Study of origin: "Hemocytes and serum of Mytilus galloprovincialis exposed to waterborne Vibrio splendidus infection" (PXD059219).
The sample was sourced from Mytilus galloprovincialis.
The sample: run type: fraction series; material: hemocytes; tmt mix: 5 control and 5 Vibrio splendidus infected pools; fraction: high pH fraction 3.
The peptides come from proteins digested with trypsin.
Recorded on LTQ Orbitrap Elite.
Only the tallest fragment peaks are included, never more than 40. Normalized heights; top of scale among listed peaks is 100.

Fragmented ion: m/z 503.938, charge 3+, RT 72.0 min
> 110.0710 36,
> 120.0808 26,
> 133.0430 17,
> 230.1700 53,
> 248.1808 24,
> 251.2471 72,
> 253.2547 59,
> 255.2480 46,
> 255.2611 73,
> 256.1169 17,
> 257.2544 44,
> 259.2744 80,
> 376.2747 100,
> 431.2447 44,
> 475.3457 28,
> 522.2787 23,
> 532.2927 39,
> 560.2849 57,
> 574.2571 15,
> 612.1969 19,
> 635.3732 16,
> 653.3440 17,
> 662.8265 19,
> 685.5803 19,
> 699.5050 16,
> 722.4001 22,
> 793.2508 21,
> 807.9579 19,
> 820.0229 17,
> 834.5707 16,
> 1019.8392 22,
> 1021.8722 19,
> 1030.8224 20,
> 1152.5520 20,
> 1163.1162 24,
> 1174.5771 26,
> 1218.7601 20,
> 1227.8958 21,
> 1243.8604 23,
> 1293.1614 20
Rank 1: (tmt)-SNEIDSC(cam)VK(tmt)
Est. probability: 99%
Other contenders: none
Molecular formula: C57[13C]8H110N14[15N]2O22S | Calculated mass: 1508.7910 Da | Backbone bonds with an ion: 6 of 8 | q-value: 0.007 | From protein: Actin-related protein 2/3 complex subunit 5 (MGAL_10B032881, A0A8B6DAL8) | Residues: 87-95 | Precursor neutral mass: 1508.792 Da | Order not fixed by the main ion series: S1-N2, I4-D5
Peak labels:
  133.04 Imm-C(cam)
  230.17 intact tag
  376.27 y1
  431.24 b2
  475.35 y2
  532.29 a3
  560.28 b3
  635.37 y3
  722.40 y4